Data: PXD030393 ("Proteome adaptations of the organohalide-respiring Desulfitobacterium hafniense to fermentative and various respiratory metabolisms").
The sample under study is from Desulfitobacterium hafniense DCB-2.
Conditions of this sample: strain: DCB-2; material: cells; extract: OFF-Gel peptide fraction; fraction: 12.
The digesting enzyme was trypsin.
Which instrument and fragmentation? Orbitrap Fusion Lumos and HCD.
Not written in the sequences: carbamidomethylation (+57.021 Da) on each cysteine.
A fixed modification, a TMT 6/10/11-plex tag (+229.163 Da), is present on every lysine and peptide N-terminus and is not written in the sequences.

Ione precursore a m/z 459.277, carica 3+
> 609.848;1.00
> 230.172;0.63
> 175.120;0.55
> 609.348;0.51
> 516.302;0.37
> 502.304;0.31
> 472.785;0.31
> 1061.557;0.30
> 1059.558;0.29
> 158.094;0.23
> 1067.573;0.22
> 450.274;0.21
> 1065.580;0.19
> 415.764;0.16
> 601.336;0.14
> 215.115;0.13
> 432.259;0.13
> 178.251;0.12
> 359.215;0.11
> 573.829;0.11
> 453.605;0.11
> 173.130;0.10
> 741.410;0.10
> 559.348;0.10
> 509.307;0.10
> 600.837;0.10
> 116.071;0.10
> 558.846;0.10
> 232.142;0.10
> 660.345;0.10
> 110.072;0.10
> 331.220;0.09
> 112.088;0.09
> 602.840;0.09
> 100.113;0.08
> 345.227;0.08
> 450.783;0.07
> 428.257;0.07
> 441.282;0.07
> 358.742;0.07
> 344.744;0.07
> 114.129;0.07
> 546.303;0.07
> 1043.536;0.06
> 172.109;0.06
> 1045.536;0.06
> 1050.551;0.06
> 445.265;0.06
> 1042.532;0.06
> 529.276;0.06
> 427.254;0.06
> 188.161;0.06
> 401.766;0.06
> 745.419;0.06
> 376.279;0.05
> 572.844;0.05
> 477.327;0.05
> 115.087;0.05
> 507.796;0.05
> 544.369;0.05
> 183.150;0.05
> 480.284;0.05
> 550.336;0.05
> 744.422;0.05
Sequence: EKNNSIGR
Certainty: 99%
Not ruled out: -
Modifications: only the fixed ones | Monoisotopic mass: 1374.7985 Da | Bonds covered: 7 of 7 | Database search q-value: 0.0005 | Species: Desulfitobacterium hafniense
Interpreted peaks: imm R-NH3 (112.088), y1-NH3 (158.094), y1 (175.120), y2-NH3 (215.115), intact tag (230.172), y2 (232.142), a1 (331.220), y3 (345.227), b2++ (358.742), b1 (359.215), b3++ (415.764), y4 (432.259), prec-NH3+++ (453.605), b4++ (472.785), y7++ (509.307), b5++ (516.302), y5-NH3 (529.276), y5 (546.303), b6++ (572.844), y6 (660.345)